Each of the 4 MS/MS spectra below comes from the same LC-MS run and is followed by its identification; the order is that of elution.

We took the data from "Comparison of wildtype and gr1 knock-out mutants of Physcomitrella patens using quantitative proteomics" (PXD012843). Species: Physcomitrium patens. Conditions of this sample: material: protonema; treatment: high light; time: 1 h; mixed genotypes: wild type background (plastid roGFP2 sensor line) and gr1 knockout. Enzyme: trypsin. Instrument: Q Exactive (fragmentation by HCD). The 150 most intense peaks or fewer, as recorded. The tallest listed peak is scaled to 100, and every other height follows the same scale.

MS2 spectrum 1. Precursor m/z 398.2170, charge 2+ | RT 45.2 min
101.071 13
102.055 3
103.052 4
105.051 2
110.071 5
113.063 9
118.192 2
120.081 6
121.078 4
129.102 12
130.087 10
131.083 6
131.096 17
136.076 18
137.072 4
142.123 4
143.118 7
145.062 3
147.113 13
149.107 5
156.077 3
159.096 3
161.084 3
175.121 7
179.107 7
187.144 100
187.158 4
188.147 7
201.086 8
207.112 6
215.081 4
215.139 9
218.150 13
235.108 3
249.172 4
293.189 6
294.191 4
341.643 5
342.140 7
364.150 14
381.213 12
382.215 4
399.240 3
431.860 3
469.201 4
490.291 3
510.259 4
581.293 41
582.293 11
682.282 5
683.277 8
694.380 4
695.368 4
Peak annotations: [(102.055, "imm E"), (129.102, "y1-H2O"), (130.087, "y1-NH3"), (136.076, "imm Y"), (147.113, "y1"), (187.144, "a2"), (188.147, "a2 M+1"), (201.086, "AE internal"), (207.112, "YA-CO internal"), (215.139, "b2"), (218.150, "y2"), (235.108, "YA internal"), (364.150, "AEY internal"), (381.213, "y3"), (382.215, "y3 M+1"), (510.259, "y4"), (581.293, "y5"), (582.293, "y5 M+1"), (694.380, "y6")]
Top candidate: TIAEYAK
Certainty: 99%
Competing matches: none found
Error: +2.5 ppm
Protein: Alpha-1,4 glucan phosphorylase (LOC112283731, A0A2K1KEE7)
Order not shown by the fragments: none

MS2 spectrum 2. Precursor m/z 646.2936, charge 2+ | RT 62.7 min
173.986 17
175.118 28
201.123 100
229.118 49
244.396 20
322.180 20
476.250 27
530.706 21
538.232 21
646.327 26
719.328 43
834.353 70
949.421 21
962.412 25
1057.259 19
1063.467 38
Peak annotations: [(175.118, "y1"), (201.123, "a2"), (229.118, "b2"), (476.250, "y4"), (719.328, "y6"), (834.353, "y7"), (962.412, "y8"), (1063.467, "y9")]
Top candidate: DLTQDDQDSVR
Certainty: 99%
Competing matches: none found
Error: +3.0 ppm
Order not shown by the fragments: D1-L2, D6-Q7, D8-V10

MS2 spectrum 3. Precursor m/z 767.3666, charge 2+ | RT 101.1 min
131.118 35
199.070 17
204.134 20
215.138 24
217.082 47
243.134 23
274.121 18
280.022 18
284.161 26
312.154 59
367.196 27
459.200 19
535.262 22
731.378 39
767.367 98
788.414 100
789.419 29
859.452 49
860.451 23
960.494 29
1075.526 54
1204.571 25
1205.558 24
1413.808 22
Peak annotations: [(199.070, "b2-H2O"), (215.138, "TI internal"), (217.082, "b2"), (243.134, "IE internal"), (312.154, "b3-H2O"), (767.367, "parent²⁺"), (788.414, "y8"), (789.419, "y8 M+1"), (859.452, "y9"), (860.451, "y9 M+1"), (960.494, "y10"), (1075.526, "y11"), (1204.571, "y12")]
Top candidate: DTIEDTAGPTIDSAK
Certainty: 90%
Competing matches: none found
Error: -1.3 ppm
Protein: Large ribosomal subunit protein uL18c (LOC112284267, A0A2K1KCX0)
Order not shown by the fragments: D1-T2, G8-K15

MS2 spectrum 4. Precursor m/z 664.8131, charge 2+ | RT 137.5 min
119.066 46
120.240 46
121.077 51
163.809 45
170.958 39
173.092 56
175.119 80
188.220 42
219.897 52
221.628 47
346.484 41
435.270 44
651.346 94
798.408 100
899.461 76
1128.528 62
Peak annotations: [(173.092, "a2"), (175.119, "y1"), (435.270, "y3"), (651.346, "y5"), (798.408, "y6"), (899.461, "y7"), (1128.528, "y9")]
Top candidate: EANDTFSEFIR
Certainty: 99%
Competing matches: none found
Error: +5.4 ppm
Protein: Cyclohexanone monooxygenase (LOC112295402, A0A2K1J202)
Order not shown by the fragments: E1-A2, N3-D4, S7-E8, F9-I10